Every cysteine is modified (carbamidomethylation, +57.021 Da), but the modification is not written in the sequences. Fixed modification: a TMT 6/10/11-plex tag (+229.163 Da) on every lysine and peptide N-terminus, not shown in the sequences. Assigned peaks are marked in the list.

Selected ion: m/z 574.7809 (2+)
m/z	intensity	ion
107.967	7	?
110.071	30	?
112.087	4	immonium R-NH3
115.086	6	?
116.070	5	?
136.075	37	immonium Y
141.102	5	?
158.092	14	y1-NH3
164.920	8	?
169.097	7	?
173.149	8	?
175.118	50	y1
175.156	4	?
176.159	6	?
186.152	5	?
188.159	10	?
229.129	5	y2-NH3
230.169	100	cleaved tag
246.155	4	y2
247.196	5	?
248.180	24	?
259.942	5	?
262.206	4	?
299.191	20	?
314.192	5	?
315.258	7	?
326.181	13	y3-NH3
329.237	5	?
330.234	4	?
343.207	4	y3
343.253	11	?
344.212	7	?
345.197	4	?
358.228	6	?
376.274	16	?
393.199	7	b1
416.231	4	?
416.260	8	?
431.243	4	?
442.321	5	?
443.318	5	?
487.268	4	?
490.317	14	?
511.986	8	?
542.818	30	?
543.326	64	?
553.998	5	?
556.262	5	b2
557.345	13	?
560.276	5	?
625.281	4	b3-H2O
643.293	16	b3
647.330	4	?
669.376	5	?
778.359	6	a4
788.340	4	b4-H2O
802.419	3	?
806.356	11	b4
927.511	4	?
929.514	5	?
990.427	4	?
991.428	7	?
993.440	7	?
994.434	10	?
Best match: M(diox)YSYPAR, fairly confident
PTMs: dioxidation on M1 | Chemical formula: C48[13C]4H78N11[15N]O15S | Calculated monoisotopic mass: 1147.5535 Da | From protein: Heterogeneous nuclear ribonucleoproteins C1/C2 (Hnrnpc, Q9Z204) | Location: 136-142 | Species: Mus musculus

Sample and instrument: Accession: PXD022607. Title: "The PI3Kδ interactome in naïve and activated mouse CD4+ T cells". Taxon: Mus musculus. Sample conditions: material: CD4+ T cell blasts; extract: streptavidin affinity purification; mixed: p110δ-AviTag vs control pull-down, unstimulated vs TCR-stimulated. The digestion used trypsin. The fragmentation method was HCD, and the measurements were made on Q Exactive Plus.